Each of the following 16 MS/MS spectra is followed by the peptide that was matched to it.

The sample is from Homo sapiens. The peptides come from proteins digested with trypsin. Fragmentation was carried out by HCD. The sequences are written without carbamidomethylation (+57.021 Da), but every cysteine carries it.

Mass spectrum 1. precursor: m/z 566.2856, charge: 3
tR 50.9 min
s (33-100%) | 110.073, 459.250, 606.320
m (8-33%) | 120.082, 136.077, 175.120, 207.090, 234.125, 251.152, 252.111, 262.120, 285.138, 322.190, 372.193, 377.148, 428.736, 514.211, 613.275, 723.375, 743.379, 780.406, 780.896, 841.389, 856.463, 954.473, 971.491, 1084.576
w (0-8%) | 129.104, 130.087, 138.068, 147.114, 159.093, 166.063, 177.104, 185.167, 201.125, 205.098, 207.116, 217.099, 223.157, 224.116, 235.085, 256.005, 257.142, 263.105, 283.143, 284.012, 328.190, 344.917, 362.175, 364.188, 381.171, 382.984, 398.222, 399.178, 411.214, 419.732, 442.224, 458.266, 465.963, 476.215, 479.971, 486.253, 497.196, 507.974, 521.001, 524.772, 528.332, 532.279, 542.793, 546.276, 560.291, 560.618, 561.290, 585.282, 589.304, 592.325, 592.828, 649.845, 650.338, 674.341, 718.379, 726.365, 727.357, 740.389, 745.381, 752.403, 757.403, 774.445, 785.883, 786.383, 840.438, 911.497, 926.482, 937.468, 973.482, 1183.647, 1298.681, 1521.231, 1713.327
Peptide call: HNFDVLDLHFHFR (prob. 0.99)
Backbone bonds with an ion: 12 of 12
Marked peaks: 110.073 immonium H, 120.082 immonium F, 175.120 y1, 223.157 int(LH-CO), 224.116 a2, 234.125 int(NF-CO), 235.085 b2-NH3, 251.152 int(LH), 252.111 b2, 257.142 int(HF-CO), 262.120 int(NF), 263.105 int(FD), 285.138 int(HF), 322.190 y2, 328.190 int(DVL), 362.175 int(FDV), 372.193 y5++, 377.148 int(NFD), 381.171 b3-H2O, 398.222 int(LHF), 399.178 b3, 428.736 y6++, 442.224 y3-NH3, 459.250 y3, 476.215 int(NFDV), 486.253 y7++, 514.211 b4, 542.793 y8++, 546.276 b9++, 560.291 prec-H2O+++, 560.618 prec-NH3+++, 585.282 a5, 592.325 y9++, 592.828 y9++ isotope, 606.320 y4, 613.275 b5, 649.845 y10++, 723.375 y11++, 726.365 b6, 743.379 y5, 780.406 y12++, 841.389 b7, 856.463 y6, 926.482 a8, 954.473 b8, 971.491 y7, 1084.576 y8, 1183.647 y9, 1298.681 y10

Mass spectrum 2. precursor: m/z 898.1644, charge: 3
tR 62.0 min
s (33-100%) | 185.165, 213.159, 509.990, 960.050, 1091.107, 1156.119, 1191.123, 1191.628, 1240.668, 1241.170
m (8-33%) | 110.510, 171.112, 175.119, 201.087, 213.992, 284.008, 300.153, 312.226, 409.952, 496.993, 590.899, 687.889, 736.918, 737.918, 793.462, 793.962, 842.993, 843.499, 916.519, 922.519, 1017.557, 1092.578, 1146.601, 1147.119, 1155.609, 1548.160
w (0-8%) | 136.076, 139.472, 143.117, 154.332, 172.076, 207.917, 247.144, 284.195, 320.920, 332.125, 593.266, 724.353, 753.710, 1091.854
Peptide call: VIVAEFDSFVLVTAYVPNAGRGLVR (prob. 0.90)
Backbone bonds with an ion: 11 of 24
Marked peaks: 136.076 immonium Y, 143.117 int(VA-CO), 171.112 int(VA), 175.119 y1, 185.165 a2, 201.087 int(AE), 213.159 b2, 247.144 int(FV), 284.195 int(IVA), 300.153 int(VAE), 312.226 b3, 736.918 y14++, 793.462 y15++, 842.993 y16++, 843.499 y16++ isotope, 916.519 y17++, 922.519 y9-NH3, 960.050 y18++, 1017.557 y19++, 1091.107 y20++, 1146.601 y21-H2O++, 1147.119 y21-NH3++, 1155.609 y21++, 1156.119 y21++ isotope, 1191.123 y22++, 1191.628 y22++ isotope, 1240.668 y23++, 1241.170 y23++ isotope

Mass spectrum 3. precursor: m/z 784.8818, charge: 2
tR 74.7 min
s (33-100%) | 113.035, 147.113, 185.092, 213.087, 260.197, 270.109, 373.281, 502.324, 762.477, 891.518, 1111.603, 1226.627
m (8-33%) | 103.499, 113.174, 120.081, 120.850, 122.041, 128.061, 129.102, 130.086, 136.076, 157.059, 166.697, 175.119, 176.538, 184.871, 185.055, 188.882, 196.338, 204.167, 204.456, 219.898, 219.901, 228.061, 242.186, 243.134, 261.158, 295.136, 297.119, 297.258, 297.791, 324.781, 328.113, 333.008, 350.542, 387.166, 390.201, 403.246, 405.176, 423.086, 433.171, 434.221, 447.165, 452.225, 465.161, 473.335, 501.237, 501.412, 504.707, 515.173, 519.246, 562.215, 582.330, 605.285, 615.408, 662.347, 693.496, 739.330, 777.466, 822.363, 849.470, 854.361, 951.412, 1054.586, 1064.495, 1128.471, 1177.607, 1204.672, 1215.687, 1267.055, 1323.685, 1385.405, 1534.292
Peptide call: [Carbamyl]-SDPDGYEFLEILK (prob. 0.99)
Backbone bonds with an ion: 11 of 12
Marked peaks: 120.081 immonium F, 129.102 y1-H2O, 130.086 y1-NH3, 136.076 immonium Y, 147.113 y1, 228.061 b2-H2O, 242.186 y2-H2O, 260.197 y2, 270.109 int(PDG), 328.113 int(DPD), 373.281 y3, 390.201 int(EFL), 433.171 int(PDGY), 465.161 int(DGYE), 502.324 y4, 515.173 b5, 519.246 int(EFLE), 562.215 int(PDGYE), 615.408 y5, 662.347 y11++, 762.477 y6, 891.518 y7, 1054.586 y8, 1111.603 y9, 1226.627 y10, 1323.685 y11

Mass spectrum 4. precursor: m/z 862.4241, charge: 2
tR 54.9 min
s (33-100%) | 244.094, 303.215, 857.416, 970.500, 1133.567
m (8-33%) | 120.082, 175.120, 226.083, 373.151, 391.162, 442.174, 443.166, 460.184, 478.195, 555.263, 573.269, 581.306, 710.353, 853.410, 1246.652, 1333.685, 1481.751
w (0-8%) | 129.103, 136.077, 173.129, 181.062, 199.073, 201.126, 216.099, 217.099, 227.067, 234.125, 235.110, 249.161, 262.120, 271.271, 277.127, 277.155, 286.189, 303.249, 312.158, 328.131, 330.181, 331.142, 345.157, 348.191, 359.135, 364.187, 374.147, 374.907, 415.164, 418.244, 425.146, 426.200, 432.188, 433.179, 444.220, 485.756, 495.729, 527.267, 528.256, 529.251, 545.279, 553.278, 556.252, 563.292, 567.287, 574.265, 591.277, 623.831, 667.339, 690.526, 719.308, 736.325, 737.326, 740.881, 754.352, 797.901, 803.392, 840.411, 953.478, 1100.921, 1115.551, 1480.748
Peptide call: ENFSIYIFEYDKR (prob. 0.99)
Backbone bonds with an ion: 12 of 12
Marked peaks: 120.082 immonium F, 136.077 immonium Y, 173.129 int(SI-CO), 175.120 y1, 201.126 int(SI), 216.099 a2, 217.099 int(FS-H2O), 226.083 b2-H2O, 227.067 b2-NH3, 234.125 int(NF-CO), 235.110 int(FS), 244.094 b2, 249.161 int(IY-CO), 262.120 int(NF), 277.155 int(IY), 286.189 y2-NH3, 303.215 y2, 330.181 int(FSI-H2O), 348.191 int(FSI), 364.187 int(SIY), 373.151 b3-H2O, 391.162 b3, 418.244 y3, 460.184 b4-H2O, 478.195 b4, 485.756 y7++, 563.292 y4-H2O, 567.287 y8++, 573.269 b5-H2O, 581.306 y4, 591.277 b5, 623.831 y9++, 667.339 y10++, 710.353 y5, 740.881 y11++, 797.901 y12++, 853.410 prec-H2O++, 857.416 y6, 953.478 y7-NH3, 970.500 y7, 1115.551 y8-H2O, 1133.567 y8, 1246.652 y9, 1333.685 y10, 1480.748 y11, 1481.751 y11 isotope

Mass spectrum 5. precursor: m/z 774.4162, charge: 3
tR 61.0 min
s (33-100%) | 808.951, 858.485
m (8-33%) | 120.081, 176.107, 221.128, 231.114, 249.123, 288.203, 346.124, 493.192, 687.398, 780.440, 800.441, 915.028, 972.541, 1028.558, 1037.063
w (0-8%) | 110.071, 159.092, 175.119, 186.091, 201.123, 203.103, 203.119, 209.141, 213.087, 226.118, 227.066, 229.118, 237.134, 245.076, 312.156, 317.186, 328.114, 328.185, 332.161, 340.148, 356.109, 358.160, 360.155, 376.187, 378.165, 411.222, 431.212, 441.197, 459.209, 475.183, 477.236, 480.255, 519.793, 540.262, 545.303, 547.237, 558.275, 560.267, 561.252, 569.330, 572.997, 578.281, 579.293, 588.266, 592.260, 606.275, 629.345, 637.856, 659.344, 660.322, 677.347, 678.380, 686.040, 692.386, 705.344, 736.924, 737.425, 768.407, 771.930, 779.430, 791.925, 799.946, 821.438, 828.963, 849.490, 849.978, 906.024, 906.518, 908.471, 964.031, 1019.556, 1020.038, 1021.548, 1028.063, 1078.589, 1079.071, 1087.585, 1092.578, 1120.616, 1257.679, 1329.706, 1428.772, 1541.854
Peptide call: FTEDLVGSVVHVLSHRQELR (prob. 0.99)
Backbone bonds with an ion: 14 of 19
Marked peaks: 110.071 immonium H, 120.081 immonium F, 175.119 y1, 201.123 int(LS), 209.141 int(VH-CO), 221.128 a2, 227.066 int(ED-H2O), 229.118 int(DL), 231.114 b2-H2O, 237.134 int(VH), 245.076 int(ED), 249.123 b2, 288.203 y2, 328.114 int(TED-H2O), 328.185 int(DLV), 340.148 int(EDL-H2O), 346.124 int(TED), 358.160 int(EDL), 360.155 b3-H2O, 378.165 b3, 411.222 y6-NH3++, 459.209 int(TEDL), 475.183 b4-H2O, 493.192 b4, 519.793 y8++, 545.303 y4, 569.330 y9++, 578.281 a5, 588.266 b5-H2O, 606.275 b5, 629.345 y10-NH3++, 637.856 y10++, 677.347 a6, 678.380 y11-H2O++, 705.344 b6, 736.924 y12++, 737.425 y12++ isotope, 768.407 prec-H2O+++, 771.930 y13-NH3++, 780.440 y13++, 799.946 y14-H2O++, 800.441 y14-NH3++, 808.951 y14++, 821.438 y6-NH3, 849.978 y15-NH3++, 858.485 y15++, 906.024 y16-H2O++, 906.518 y16-NH3++, 908.471 y7-NH3, 915.028 y16++, 964.031 y17-NH3++, 972.541 y17++, 1021.548 y8-NH3, 1028.063 y18-H2O++, 1028.558 y18-H2O++ isotope, 1037.063 y18++, 1078.589 y19-H2O++, 1079.071 y19-NH3++, 1087.585 y19++, 1120.616 y9-NH3, 1257.679 y10-NH3, 1541.854 y13-H2O

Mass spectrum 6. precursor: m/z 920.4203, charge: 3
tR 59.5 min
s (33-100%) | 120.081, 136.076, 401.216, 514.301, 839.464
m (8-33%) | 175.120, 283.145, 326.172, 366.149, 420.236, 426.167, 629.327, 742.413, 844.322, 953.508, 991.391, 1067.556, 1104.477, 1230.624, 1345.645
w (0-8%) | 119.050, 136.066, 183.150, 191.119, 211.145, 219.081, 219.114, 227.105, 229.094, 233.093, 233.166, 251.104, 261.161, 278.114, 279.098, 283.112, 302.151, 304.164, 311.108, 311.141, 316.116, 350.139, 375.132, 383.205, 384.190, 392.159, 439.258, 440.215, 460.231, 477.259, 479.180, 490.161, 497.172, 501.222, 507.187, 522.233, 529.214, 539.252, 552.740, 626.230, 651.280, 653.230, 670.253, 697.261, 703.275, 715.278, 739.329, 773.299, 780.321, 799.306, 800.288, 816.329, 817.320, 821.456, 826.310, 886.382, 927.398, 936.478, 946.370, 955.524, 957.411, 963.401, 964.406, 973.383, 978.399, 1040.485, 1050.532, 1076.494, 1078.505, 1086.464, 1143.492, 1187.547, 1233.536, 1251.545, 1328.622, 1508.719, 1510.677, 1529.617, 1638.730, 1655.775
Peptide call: FAM[Oxidation]YGEEFIFYDYNNPLDLPER (prob. 0.99)
Backbone bonds with an ion: 19 of 21
Marked peaks: 120.081 immonium F, 136.076 immonium Y, 175.120 y1, 183.150 int(PL-CO), 191.119 a2, 211.145 int(PL), 219.081 int(AM[Oxidation]), 219.114 b2, 227.105 int(PE), 229.094 int(NN), 233.166 int(FI-CO), 251.104 int(YD-CO), 261.161 int(FI), 278.114 int(YN), 279.098 int(YD), 283.112 int(M[Oxidation]Y-CO), 283.145 int(FY-CO), 302.151 b3-CH4SO, 304.164 y2, 311.108 int(M[Oxidation]Y), 311.141 int(FY), 316.116 int(GEE), 326.172 int(PLD), 366.149 b3, 383.205 y3-H2O, 384.190 y3-NH3, 392.159 int(YNN), 401.216 y3, 420.236 y7++, 426.167 int(FYD), 439.258 int(PLDL), 440.215 int(NPLD), 477.259 y8++, 479.180 int(YGEE), 497.172 int(M[Oxidation]YGE), 501.222 a4, 507.187 int(DYNN), 514.301 y4, 522.233 b5-CH4SO, 529.214 b4, 539.252 int(IFYD), 629.327 y5, 651.280 b6-CH4SO, 715.278 b6, 742.413 y6, 780.321 b7-CH4SO, 816.329 a7, 821.456 y7-H2O, 826.310 b7-H2O, 839.464 y7, 844.322 b7, 927.398 b8-CH4SO, 936.478 y8-NH3, 953.508 y8, 963.401 a8, 964.406 a8 isotope, 973.383 b8-H2O, 991.391 b8, 1050.532 y9-NH3, 1067.556 y9, 1078.505 y17-H2O++, 1086.464 b9-H2O, 1104.477 b9, 1187.547 b10-CH4SO, 1230.624 y10, 1233.536 b10-H2O, 1251.545 b10, 1328.622 y11-NH3, 1345.645 y11, 1508.719 y12, 1655.775 y13

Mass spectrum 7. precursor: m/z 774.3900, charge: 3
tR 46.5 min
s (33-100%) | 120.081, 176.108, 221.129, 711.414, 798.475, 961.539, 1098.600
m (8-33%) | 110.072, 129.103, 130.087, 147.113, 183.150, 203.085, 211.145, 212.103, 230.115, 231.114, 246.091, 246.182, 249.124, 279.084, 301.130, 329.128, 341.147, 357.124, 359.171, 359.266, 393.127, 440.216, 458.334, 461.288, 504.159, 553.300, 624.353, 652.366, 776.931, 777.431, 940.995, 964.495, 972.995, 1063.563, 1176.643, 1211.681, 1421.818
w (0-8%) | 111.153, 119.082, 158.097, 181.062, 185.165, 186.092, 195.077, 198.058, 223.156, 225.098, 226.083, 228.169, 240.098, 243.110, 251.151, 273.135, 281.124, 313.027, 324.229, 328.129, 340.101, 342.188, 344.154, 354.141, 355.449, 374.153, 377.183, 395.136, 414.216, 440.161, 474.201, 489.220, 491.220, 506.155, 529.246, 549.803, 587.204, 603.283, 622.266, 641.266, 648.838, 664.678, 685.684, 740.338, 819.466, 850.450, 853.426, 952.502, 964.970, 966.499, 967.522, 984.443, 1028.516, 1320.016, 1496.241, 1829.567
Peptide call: FTQNMM[Oxidation]MPIIHYPNEVIVK (prob. 0.90); or FTQNMMM[Oxidation]PIIHYPNEVIVK (prob. 0.10)
The doubt is over which residue is modified.
Backbone bonds with an ion: 13 of 18
Marked peaks, assuming the first: 110.072 immonium H, 120.081 immonium F, 129.103 y1-H2O, 130.087 y1-NH3, 147.113 y1, 183.150 int(PI-CO), 211.145 int(PI), 212.103 int(PN), 221.129 a2, 223.156 int(IH-CO), 230.115 int(TQ), 231.114 b2-H2O, 243.110 int(QN), 246.091 int(NM), 246.182 y2, 249.124 b2, 251.151 int(IH), 273.135 int(HY-CO), 279.084 int(MM[Oxidation]), 301.130 int(HY), 324.229 int(PII), 341.147 int(PNE), 342.188 int(MPI), 359.171 b3-H2O, 359.266 y3, 374.153 int(QNM), 377.183 b3, 393.127 int(NMM[Oxidation]), 414.216 int(IHY), 440.216 int(PNEV), 458.334 y4, 461.288 int(PIIH), 474.201 b4-NH3, 489.220 int(M[Oxidation]MPI), 549.803 y9++, 553.300 int(PNEVI), 622.266 b5, 624.353 int(PIIHY), 652.366 int(PNEVIV), 711.414 y12++, 776.931 y13++, 777.431 y13++ isotope, 798.475 y7, 850.450 y14++, 940.995 y16-CH4SO++, 961.539 y8, 972.995 y16++, 1028.516 y17-NH3++, 1098.600 y9, 1211.681 y10, 1421.818 y12

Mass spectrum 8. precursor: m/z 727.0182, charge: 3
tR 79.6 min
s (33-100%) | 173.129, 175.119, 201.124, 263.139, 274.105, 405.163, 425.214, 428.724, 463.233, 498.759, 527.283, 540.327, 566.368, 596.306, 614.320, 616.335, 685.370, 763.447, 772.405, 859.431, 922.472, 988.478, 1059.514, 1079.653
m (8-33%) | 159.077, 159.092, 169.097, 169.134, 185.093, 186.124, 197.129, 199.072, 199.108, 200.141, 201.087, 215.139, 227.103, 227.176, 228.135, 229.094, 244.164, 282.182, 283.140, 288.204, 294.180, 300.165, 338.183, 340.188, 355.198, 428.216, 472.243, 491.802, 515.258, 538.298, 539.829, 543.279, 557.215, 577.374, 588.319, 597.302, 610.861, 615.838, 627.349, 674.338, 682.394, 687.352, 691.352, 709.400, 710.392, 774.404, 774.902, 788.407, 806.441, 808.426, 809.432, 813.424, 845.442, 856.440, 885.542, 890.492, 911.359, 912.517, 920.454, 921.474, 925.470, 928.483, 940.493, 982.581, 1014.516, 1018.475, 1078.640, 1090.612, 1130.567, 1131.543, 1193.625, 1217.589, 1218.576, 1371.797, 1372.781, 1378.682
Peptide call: [Acetyl]-M[Oxidation]GSSLVSIESAAESSFLSYR (prob. 0.90)
Backbone bonds with an ion: 11 of 19
Marked peaks: 175.119 y1, 338.183 y2, 425.214 y3, 538.298 y4, 685.370 y5, 772.405 y6, 859.431 y7, 988.478 y8, 1059.514 y9, 1130.567 y10, 1217.589 y11

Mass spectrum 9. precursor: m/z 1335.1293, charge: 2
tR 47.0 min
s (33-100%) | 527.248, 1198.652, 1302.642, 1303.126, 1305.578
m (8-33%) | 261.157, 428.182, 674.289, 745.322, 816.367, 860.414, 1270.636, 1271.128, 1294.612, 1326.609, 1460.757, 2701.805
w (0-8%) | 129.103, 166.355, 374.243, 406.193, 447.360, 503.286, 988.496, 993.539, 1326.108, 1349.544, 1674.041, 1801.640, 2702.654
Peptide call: QSTQVM[Oxidation]AASMSAFDPLKNQDEINK (prob. 0.90)
Backbone bonds with an ion: 6 of 23
Marked peaks: 129.103 y1-H2O, 261.157 y2, 374.243 y3, 428.182 b4-NH3, 503.286 y4, 527.248 b5-NH3, 674.289 b6-NH3, 745.322 b7-NH3, 816.367 b8-NH3, 860.414 y7, 1198.652 y10, 1460.757 y12

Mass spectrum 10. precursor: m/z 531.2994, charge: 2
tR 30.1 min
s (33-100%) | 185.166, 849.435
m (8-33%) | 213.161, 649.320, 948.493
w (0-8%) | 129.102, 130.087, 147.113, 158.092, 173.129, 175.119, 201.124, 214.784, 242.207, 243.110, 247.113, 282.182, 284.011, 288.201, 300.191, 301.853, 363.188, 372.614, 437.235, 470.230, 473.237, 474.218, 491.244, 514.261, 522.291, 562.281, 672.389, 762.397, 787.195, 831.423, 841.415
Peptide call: LVSLSAQSEK (prob. 0.99)
Backbone bonds with an ion: 8 of 9
Marked peaks: 129.102 y1-H2O, 130.087 y1-NH3, 147.113 y1, 173.129 int(SL-CO), 185.166 a2, 201.124 int(SL), 213.161 b2, 282.182 b3-H2O, 300.191 b3, 363.188 y3, 473.237 y4-H2O, 474.218 y4-NH3, 491.244 y4, 522.291 prec-H2O++, 562.281 y5, 649.320 y6, 762.397 y7, 831.423 y8-H2O, 849.435 y8, 948.493 y9

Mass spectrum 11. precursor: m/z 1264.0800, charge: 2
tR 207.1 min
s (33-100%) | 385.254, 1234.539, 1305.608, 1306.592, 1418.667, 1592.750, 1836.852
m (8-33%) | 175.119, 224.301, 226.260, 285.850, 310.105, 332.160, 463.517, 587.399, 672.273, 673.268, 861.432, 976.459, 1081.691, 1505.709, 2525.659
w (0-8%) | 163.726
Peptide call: EQFGNNPFSSLAGNSDSSSSQPLR at M+1 (prob. 0.90)
Backbone bonds with an ion: 10 of 23
Marked peaks: 175.119 y1, 332.160 int(PFS), 385.254 y3, 672.273 b6-H2O, 673.268 b6-NH3, 861.432 y8, 976.459 y9, 1234.539 y12, 1305.608 y13, 1418.667 y14, 1505.709 y15, 1592.750 y16, 1836.852 y18

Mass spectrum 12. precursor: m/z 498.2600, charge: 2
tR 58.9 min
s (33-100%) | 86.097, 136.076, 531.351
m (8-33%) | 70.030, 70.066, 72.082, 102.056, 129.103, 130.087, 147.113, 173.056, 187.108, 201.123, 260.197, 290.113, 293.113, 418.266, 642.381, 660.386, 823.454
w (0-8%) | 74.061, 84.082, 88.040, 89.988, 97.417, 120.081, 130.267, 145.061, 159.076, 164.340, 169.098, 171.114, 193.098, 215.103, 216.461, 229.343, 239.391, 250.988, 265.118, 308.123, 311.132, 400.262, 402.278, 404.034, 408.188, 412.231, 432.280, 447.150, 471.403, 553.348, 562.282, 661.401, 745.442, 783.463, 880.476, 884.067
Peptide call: N[Deamidated]GYEIGTIK (prob. 0.90)
Backbone bonds with an ion: 6 of 8
Marked peaks: 74.061 immonium T, 84.082 immonium K-NH3, 86.097 immonium L/I, 88.040 a1, 102.056 immonium E, 129.103 y1-H2O, 130.087 y1-NH3, 136.076 immonium Y, 145.061 a2, 147.113 y1, 159.076 int(GT), 171.114 int(IG), 173.056 b2, 201.123 y4-NH3++, 260.197 y2, 265.118 int(YE-CO), 293.113 int(YE), 308.123 a3, 412.231 y7++, 418.266 y4, 447.150 b4-H2O, 531.351 y5, 642.381 y6-H2O, 823.454 y7, 880.476 y8

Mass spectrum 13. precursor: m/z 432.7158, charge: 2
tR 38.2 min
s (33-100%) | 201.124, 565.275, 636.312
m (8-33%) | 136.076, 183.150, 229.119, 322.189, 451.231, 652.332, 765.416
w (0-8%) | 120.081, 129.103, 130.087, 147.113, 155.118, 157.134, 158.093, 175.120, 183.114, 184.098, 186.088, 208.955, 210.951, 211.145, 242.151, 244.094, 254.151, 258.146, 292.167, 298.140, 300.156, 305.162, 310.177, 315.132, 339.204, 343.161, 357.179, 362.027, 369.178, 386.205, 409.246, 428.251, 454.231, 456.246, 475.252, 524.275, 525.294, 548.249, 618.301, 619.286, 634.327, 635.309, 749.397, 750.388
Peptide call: N[Deamidated]LANEFR (prob. 0.99)
Backbone bonds with an ion: 6 of 6
Marked peaks: 120.081 immonium F, 158.093 y1-NH3, 175.120 y1, 186.088 int(AN), 201.124 a2, 229.119 b2, 244.094 int(NE), 300.156 b3, 305.162 y2-NH3, 315.132 int(ANE), 322.189 y2, 451.231 y3, 548.249 y4-NH3, 565.275 y4, 618.301 y5-H2O, 619.286 y5-NH3, 636.312 y5, 749.397 y6

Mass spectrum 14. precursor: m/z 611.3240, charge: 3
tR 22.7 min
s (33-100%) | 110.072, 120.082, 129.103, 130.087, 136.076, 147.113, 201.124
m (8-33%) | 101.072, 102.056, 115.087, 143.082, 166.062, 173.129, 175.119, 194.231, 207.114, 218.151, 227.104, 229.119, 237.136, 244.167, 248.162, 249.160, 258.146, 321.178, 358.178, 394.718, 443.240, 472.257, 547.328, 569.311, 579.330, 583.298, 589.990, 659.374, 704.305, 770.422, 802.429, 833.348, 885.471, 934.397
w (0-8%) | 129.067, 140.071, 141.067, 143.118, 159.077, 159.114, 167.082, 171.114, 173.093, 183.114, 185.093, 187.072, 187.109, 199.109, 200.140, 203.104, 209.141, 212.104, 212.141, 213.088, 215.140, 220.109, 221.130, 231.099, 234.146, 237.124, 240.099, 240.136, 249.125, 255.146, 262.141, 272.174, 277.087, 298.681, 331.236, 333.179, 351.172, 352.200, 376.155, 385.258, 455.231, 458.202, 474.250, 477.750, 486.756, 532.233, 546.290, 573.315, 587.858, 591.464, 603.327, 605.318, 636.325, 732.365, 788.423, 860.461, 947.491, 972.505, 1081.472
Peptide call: DLM[Oxidation]EKVKSPELQAEAK (prob. 0.99)
Backbone bonds with an ion: 10 of 15
Marked peaks: 101.072 immonium Q, 102.056 immonium E, 129.103 y1-H2O, 130.087 y1-NH3, 147.113 y1, 200.140 y2-H2O, 201.124 a2, 218.151 y2, 229.119 b2, 376.155 b3, 394.718 y7++, 443.240 y8++, 474.250 b8++, 477.750 y9-H2O++, 486.756 y9++, 546.290 y5, 589.990 prec-CH4SO+++, 605.318 prec-H2O+++, 659.374 y6, 732.365 b6, 770.422 y14-CH4SO++, 788.423 y7, 802.429 y14++, 860.461 b7, 885.471 y8, 947.491 b8, 972.505 y9

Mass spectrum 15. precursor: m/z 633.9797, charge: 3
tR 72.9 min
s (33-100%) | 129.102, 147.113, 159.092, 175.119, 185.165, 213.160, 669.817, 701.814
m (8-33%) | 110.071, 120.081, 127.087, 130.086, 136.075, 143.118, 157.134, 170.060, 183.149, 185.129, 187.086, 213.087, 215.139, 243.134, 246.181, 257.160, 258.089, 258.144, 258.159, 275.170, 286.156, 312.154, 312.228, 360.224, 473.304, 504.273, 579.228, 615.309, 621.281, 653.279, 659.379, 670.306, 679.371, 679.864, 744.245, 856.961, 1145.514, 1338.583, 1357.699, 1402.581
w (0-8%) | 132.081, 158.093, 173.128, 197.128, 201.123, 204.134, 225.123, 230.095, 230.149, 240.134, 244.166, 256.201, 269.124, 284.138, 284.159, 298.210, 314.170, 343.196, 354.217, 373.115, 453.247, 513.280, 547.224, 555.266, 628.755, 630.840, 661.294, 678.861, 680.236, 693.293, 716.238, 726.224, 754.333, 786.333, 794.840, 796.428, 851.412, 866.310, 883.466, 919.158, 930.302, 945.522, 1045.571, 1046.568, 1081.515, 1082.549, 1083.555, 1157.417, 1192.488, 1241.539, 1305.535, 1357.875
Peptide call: VLVWPCDM[Oxidation]SHWLNVK (prob. 0.99)
Backbone bonds with an ion: 10 of 14
Marked peaks: 110.071 immonium H, 129.102 y1-H2O, 130.086 y1-NH3, 147.113 y1, 159.092 immonium W, 185.165 a2, 213.160 b2, 246.181 y2, 312.228 b3, 343.196 y3-NH3, 360.224 y3, 373.115 int(PCD), 473.304 y4, 513.280 int(WLNV), 621.281 b10++, 653.279 y10++, 659.379 y5, 669.817 y11-CH4SO++, 693.293 y11-NH3++, 701.814 y11++, 744.245 int(PCDM[Oxidation]SH), 786.333 y12-NH3++, 794.840 y12++, 883.466 y7, 1241.539 b10

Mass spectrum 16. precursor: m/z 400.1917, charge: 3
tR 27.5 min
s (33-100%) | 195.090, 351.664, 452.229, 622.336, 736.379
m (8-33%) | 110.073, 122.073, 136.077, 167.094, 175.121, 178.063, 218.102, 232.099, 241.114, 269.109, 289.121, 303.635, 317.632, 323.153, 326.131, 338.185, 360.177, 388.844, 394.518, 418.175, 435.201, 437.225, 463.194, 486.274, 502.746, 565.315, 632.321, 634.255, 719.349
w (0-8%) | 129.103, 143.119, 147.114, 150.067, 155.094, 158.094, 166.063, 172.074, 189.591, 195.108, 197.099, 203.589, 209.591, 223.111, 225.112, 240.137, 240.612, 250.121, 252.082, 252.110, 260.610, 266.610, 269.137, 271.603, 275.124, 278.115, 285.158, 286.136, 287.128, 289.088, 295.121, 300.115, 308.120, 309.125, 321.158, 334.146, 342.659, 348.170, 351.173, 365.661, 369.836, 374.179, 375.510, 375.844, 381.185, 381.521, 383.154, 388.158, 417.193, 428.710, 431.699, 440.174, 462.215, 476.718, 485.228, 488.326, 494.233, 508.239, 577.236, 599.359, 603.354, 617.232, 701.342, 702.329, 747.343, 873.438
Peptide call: GHMHNGLNYR (prob. 0.99)
Backbone bonds with an ion: 9 of 9
Marked peaks: 110.073 immonium H, 136.077 immonium Y, 158.094 y1-NH3, 167.094 a2, 172.074 int(NG), 175.121 y1, 195.090 b2, 218.102 y3-NH3++, 232.099 b4++, 241.114 int(HM-CO), 250.121 int(NY-CO), 252.110 int(HN), 269.109 int(HM), 278.115 int(NY), 285.158 int(NGL), 289.121 b5++, 308.120 b3-H2O, 317.632 b6++, 321.158 y2-NH3, 326.131 b3, 338.185 y2, 360.177 y6-NH3++, 365.661 b7-NH3++, 374.179 b7++, 381.185 y9+++, 383.154 int(MHN), 394.518 prec-NH3+++, 428.710 y7-NH3++, 435.201 y3-NH3, 437.225 y7++, 440.174 int(MHNG), 452.229 y3, 463.194 b4, 494.233 y8-NH3++, 502.746 y8++, 565.315 y4, 577.236 b5, 617.232 b6-NH3, 622.336 y5, 634.255 b6, 719.349 y6-NH3, 736.379 y6, 747.343 b7, 873.438 y7